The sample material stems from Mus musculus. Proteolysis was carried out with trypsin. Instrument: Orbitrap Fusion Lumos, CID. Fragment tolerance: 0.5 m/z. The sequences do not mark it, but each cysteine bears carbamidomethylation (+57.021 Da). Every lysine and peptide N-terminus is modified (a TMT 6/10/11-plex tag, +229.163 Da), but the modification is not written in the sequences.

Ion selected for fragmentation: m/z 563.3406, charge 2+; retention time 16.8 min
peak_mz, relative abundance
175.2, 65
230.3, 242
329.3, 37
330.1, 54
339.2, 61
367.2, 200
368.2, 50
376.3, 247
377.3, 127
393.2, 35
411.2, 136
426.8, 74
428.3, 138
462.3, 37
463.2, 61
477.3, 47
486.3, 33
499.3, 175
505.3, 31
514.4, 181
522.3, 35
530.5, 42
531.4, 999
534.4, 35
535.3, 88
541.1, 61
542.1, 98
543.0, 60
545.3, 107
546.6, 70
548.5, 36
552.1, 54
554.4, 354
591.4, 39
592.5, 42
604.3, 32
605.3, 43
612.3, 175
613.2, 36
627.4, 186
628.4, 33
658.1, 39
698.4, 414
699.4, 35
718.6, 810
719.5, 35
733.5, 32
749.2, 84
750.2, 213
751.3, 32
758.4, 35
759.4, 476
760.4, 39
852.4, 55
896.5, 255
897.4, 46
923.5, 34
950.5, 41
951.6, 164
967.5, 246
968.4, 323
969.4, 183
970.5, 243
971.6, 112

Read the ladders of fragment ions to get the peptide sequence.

From precursor m/z 563.3406 and charge 2+, the neutral mass comes to 1124.667 Da.

y series, read from the C-terminus, beginning at water plus a proton (19.018):
y1 175.2: +156.2 = R
y? 428.3: +253.1 = a gap consistent with P + R
y? 499.3: +71.0 = A
y? 612.3: +113.0 = L/I
y? 759.4: +147.1 = F
The whole peptide (MH+) lies 366.3 above the last y ion, matching H with the terminal +229.16

Beginning at a proton (1.007), read the b ions from the N-terminus:
b1 367.2: +366.2 = H with the terminal +229.16
b2 514.4: +147.2 = F
b3 627.4: +113.0 = L/I
b4 698.4: +71.0 = A
b6 852.4: +154.0 = a gap consistent with G + P
b7 951.6: +99.2 = V
Last b -> MH+ - H2O (whole peptide): 156.1 = R

Putting the steps together: HFLA(154.0 Da)VR. This is not a full sequence. Leu and Ile weigh the same, so both are written L.

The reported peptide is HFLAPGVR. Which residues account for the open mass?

The gap of 154.0 is PG, calculated 154.074.
The peptide's calculated mass is 1124.666 Da.

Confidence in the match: 0.99
Explained peaks: 759.4 y(7); 698.4 b(4); 554.4 parent-H2O 2+; 367.2 b(1); 627.4 b(3); 514.4 b(2); 499.3 y(5); 612.3 y(6); 951.6 b(7); 428.3 y(4); 411.2 y(4)-NH3; 175.2 y(1); 339.2 a(1); 852.4 b(6); 368.2 b(1) M+1; 760.4 y(7) M+1; 613.2 y(6) M+1; 699.4 b(4) M+1; 923.5 a(7); 486.3 a(2); 628.4 b(3) M+1